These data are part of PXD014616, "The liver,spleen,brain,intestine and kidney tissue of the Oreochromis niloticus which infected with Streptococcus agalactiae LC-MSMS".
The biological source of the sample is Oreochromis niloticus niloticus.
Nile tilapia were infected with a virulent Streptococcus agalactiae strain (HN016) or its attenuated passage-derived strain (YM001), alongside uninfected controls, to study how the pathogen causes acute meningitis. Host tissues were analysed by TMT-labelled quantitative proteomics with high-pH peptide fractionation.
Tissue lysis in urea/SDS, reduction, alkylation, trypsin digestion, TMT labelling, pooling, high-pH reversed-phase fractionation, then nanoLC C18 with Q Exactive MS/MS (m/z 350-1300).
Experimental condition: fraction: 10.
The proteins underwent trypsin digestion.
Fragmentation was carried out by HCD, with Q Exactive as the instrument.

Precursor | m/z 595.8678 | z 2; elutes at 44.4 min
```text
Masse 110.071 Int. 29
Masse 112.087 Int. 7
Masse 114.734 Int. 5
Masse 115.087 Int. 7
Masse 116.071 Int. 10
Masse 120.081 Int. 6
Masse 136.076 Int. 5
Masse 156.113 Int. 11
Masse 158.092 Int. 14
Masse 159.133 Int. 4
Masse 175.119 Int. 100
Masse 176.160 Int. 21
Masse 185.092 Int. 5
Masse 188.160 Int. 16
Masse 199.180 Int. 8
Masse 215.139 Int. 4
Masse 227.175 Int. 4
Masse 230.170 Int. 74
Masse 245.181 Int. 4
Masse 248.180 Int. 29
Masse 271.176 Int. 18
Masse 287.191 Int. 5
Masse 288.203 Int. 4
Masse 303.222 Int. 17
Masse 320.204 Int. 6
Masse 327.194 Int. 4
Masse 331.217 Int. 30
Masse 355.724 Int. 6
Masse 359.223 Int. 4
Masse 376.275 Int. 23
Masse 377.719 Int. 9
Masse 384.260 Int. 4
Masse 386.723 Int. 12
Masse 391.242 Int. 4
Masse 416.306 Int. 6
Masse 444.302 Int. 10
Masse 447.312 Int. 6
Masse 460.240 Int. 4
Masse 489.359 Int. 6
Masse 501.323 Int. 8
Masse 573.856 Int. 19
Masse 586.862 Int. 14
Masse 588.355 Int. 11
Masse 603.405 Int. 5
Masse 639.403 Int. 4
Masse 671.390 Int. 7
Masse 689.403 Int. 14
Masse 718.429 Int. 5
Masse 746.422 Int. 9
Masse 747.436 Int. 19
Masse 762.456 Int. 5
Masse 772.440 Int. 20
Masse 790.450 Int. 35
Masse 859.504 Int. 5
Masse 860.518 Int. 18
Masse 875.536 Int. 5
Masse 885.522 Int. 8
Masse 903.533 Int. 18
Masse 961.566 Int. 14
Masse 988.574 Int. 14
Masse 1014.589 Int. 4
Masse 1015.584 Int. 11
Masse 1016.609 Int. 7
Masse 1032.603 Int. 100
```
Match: (tmt)-TIGSTTLIR - secure
Molecular formula: C49[13C]4H96N13[15N]O16
Calculated monoisotopic mass: 1189.7233 Da
Mass error: -1.9 ppm
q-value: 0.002
Source protein: Fatty acid-binding protein, liver-type (fabp10a, I3KHE7)
Protein's organism: Oreochromis niloticus
Precursor neutral mass: 1189.721 Da
Termini: one end was not made by the enzyme
Order taken from the database: none
What each peak is: 112.09 is imm R-NH3, 158.09 is y1-NH3, 175.12 is y1, 199.18 is int(LI-CO), 215.14 is int(TL), 227.18 is int(LI), 230.17 is whole tag, 271.18 is y2-NH3, 288.20 is y2, 303.22 is a1, 331.22 is b1, 384.26 is y3-NH3, 416.31 is a2, 444.30 is b2, 501.32 is b3, 586.86 is p-H2O^2, 588.36 is b4, 671.39 is b5-H2O, 689.40 is b5, 747.44 is y7, 762.46 is a6, 772.44 is b6-H2O, 790.45 is b6, 860.52 is y8, 875.54 is a7, 885.52 is b7-H2O, 903.53 is b7, 1016.61 is b8